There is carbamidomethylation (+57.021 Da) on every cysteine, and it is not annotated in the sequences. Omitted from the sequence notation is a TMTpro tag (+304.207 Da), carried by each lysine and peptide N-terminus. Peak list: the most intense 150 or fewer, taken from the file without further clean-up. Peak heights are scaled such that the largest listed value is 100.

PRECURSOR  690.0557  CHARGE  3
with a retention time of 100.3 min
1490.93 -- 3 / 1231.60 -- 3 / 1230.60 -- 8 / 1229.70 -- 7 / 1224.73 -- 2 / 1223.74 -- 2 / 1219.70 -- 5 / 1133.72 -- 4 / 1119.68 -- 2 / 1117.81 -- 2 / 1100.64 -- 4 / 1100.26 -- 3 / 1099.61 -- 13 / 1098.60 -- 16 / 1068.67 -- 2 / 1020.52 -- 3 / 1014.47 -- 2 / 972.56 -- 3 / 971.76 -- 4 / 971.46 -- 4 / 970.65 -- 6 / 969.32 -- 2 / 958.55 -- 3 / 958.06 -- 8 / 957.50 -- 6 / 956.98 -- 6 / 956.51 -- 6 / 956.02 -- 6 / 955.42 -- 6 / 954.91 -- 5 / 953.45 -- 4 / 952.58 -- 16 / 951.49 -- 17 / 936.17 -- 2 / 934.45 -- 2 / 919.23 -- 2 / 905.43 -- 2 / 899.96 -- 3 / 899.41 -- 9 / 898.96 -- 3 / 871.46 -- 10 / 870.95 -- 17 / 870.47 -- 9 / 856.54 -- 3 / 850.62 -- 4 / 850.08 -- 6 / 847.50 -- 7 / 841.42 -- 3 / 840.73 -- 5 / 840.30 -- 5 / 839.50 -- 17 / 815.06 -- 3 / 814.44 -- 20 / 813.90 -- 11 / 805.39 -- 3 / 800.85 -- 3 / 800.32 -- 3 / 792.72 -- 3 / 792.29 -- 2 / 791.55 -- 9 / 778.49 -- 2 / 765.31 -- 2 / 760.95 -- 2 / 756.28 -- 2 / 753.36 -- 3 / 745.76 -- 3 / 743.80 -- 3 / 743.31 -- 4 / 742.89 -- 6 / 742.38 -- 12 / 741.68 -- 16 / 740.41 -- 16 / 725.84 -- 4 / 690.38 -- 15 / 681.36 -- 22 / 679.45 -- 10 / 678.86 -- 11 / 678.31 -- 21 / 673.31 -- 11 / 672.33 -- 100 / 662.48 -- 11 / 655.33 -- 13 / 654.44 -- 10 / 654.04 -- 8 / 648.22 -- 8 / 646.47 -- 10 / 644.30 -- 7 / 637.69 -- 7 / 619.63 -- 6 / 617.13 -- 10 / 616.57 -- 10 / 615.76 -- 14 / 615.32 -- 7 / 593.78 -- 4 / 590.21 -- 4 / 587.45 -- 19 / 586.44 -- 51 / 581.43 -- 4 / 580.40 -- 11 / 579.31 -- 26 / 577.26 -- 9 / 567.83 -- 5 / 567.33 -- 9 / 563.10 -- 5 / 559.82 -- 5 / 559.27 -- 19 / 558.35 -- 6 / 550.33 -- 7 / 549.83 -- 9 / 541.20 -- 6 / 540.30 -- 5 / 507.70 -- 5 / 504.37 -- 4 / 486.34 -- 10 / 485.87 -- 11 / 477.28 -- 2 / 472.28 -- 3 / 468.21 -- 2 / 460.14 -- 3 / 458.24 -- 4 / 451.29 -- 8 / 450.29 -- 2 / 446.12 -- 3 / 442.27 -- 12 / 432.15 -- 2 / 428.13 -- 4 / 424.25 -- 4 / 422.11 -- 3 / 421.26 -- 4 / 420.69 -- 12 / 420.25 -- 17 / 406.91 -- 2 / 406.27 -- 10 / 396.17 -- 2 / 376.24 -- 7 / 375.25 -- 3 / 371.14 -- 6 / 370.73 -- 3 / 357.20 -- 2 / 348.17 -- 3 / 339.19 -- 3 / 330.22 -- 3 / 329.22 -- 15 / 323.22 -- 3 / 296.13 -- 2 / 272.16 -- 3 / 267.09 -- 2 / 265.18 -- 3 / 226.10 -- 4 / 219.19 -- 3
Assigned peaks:
272.16	y2
329.22	y3
376.24	b1
420.25	b6^2
424.25	y4-H2O
442.27	y4
485.87	b7^2
549.83	y9^2
558.35	a3
559.27	b8^2
579.31	y5
580.40	y5 M+1
586.44	b3
587.45	b3 M+1
615.76	y10^2
678.31	y6
740.41	b5
741.68	y13^2
791.55	y7
814.44	b12^2
839.50	b6
870.95	b13^2
899.41	b14^2
951.49	y8
1098.60	y9
1229.70	y10
Candidate: APLPGVMFCLVHLGPR, probability 99%
Modifications: only the fixed ones
Elemental formula: C89[13C]7H155N23[15N]2O21S2
Monoisotopic mass: 2067.1446 Da
Error: +0.3 ppm
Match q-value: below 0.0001
Protein match: Beta-glucosidase (KY5_2472c, A0A291Q6S7)
Protein positions: 531-546
Observed mass: 2067.145 Da
Residues the ladder does not order: P2-L3, P4-G5, P15-R16

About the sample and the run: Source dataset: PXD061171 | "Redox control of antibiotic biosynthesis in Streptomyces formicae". The sample under study is from Streptomyces formicae. Recorded for this sample: material: whole-cell biomass; medium: SFM agar; time: 5 days growth. The proteins had been digested by trypsin. Instrument and fragmentation method: Orbitrap Eclipse, CID. MS2 resolution: low (0.5 m/z tolerance).